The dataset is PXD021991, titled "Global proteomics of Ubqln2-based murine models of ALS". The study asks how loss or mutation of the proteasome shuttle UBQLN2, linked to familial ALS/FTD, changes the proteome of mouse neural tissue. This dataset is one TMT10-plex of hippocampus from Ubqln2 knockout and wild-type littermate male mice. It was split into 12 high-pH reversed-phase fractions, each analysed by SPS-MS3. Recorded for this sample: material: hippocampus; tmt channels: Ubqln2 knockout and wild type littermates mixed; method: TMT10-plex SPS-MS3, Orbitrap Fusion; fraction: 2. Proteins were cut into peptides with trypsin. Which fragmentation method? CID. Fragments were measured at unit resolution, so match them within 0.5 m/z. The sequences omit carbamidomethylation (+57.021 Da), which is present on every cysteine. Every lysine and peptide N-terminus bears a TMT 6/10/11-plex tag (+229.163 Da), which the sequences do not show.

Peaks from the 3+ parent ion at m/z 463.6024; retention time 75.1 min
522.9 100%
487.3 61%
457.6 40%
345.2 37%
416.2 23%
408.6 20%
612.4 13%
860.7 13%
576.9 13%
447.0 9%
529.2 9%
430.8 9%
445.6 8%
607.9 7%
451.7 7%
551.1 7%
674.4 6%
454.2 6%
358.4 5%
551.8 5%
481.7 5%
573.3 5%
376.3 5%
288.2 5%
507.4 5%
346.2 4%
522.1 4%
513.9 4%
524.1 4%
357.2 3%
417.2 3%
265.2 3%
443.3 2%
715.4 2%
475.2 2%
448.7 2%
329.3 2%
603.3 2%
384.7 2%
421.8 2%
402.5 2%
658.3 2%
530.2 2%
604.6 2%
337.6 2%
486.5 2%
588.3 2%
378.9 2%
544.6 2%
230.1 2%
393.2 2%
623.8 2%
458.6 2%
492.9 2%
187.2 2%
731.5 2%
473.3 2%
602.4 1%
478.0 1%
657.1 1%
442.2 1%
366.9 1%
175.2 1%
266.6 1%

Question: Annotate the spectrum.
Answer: b8²⁺ at 522.9; b7²⁺ at 487.3; precursor-H2O³⁺ at 457.6; y3 at 345.2; y4 at 416.2; y8²⁺ at 408.6; y5 at 529.2; b6²⁺ at 430.8; b10²⁺ at 607.9; b4 at 674.4; b3 at 573.3; y2 at 288.2; b5-H2O²⁺ at 357.2; y4 isotope at 417.2; y5²⁺ at 265.2; y7 at 715.4; y6 at 658.3; y5 isotope at 530.2

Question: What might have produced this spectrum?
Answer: ETLTGELAGLR
Match confidence: 99%
Competing matches: nothing close

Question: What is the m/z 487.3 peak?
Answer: mz=487.3; ion=b7²⁺; description=the first 7 residues (ETLTGEL), charge 2+

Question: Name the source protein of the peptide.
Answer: Rootletin (CROCC, Q5TZA2, Homo sapiens), residues 942 to 952; it is shared, with other genes numbering 1.

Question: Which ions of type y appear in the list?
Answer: y2, y3, y4, y5, y6, y7 and y8.